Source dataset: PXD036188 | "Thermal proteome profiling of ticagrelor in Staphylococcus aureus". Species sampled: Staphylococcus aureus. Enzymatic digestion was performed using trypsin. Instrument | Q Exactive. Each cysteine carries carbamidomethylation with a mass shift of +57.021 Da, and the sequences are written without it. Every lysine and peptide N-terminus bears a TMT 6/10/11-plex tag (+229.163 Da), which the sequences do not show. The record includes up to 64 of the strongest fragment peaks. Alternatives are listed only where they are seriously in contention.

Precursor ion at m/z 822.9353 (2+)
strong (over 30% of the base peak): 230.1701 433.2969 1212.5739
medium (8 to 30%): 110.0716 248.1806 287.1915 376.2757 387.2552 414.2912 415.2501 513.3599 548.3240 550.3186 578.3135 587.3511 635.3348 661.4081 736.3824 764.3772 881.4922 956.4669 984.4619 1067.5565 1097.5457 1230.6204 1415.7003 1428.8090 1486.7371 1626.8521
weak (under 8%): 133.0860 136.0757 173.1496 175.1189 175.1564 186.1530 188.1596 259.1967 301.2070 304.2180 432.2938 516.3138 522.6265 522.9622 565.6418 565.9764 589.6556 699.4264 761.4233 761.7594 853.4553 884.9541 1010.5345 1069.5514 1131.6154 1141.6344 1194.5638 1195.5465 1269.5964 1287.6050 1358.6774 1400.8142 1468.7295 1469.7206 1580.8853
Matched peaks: [(376.2757, "y1 +K"), (433.2969, "y2 +G"), (548.3240, "y3 +D"), (661.4081, "y4 +I"), (881.4922, "y6 +GY"), (1010.5345, "y7 +E"), (1067.5565, "y8 +G"), (1230.6204, "y9 +Y"), (1358.6774, "y10 +Q"), (287.1915, "b1 +G"), (415.2501, "b2 +Q"), (578.3135, "b3 +Y"), (635.3348, "b4 +G"), (764.3772, "b5 +E"), (984.4619, "b7 +GY"), (1097.5457, "b8 +I"), (1212.5739, "b9 +D"), (1269.5964, "b10 +G"), (1194.5638, "b9-18"), (1195.5465, "b9-17"), (259.1967, "a1"), (387.2552, "a2"), (550.3186, "a3"), (736.3824, "a5"), (956.4669, "a7"), (1069.5514, "a8"), (136.0757, "Imm-Y"), (230.1701, "cleaved tag")]
Rank 1: GQYGEGYIDGK (almost certain, 99%)
Calculated monoisotopic mass: 1643.8561 Da
Precursor mass error: -0.0 ppm
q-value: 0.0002
Precursor neutral mass: 1643.856 Da
Order not shown by the fragments: G6-Y7